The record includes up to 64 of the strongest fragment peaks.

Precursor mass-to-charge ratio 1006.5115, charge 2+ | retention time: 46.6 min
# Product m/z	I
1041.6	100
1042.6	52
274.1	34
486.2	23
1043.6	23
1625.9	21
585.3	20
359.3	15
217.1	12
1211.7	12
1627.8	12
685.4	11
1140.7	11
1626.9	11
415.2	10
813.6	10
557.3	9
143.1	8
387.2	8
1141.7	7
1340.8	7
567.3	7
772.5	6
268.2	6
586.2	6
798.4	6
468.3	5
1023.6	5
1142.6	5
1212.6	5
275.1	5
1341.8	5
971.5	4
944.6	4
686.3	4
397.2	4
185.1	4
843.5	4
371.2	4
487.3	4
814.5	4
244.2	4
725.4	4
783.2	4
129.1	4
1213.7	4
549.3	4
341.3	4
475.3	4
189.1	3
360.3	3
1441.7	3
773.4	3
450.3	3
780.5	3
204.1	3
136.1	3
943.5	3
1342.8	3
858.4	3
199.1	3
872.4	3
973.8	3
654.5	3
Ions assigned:
m/z 129.1: y1-H2O
m/z 189.1: a2
m/z 199.1: b2-H2O
m/z 217.1: b2
m/z 244.2: y2
m/z 274.1: b3
m/z 359.3: a4
m/z 371.2: y4-NH3
m/z 387.2: b4
m/z 475.3: y5
m/z 654.5: b7-H2O
m/z 685.4: y7
m/z 686.3: y7 M+1
m/z 772.5: y8
m/z 813.6: y17²⁺
m/z 843.5: y9
m/z 872.4: b9
m/z 943.5: a10
m/z 944.6: y10
m/z 971.5: b10
m/z 1023.6: y11-H2O
m/z 1041.6: y11
m/z 1042.6: y11 M+1
m/z 1140.7: y12
m/z 1211.7: y13
m/z 1340.8: y14
m/z 1341.8: y14 M+1
m/z 1441.7: y15
m/z 1625.9: y17
m/z 1626.9: y17 M+1
Plausible peptides:
1) SEGIPSTEAVPTASPLSGSPK (near certain, 99%)
Precursor error: -1.3 ppm; Matched intensity: 63%; Backbone bonds with an ion: 14 of 20; From protein: Mitogen-activated protein kinase kinase kinase 13 (Map3k13, Q1HKZ5); Residues: 553-573; Observed mass: 2011.008 Da; Order not shown by the fragments: S1-E2, P5-S6, P15-L16, S17-S19, P20-K21

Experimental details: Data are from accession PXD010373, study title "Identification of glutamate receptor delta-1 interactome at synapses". The sample was sourced from Mus musculus. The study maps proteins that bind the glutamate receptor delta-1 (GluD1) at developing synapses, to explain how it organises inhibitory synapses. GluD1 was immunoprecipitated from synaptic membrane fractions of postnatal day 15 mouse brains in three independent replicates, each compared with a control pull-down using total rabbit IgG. Sample conditions: strain: Swiss; material: brain synaptic membrane fraction; time: postnatal day 15; extract: immunoprecipitation, on-bead tryptic digest. Protease: trypsin. Fragmentation was carried out by HCD, with Orbitrap Fusion Lumos as the instrument. Expect fragment mass errors of up to 0.5 m/z.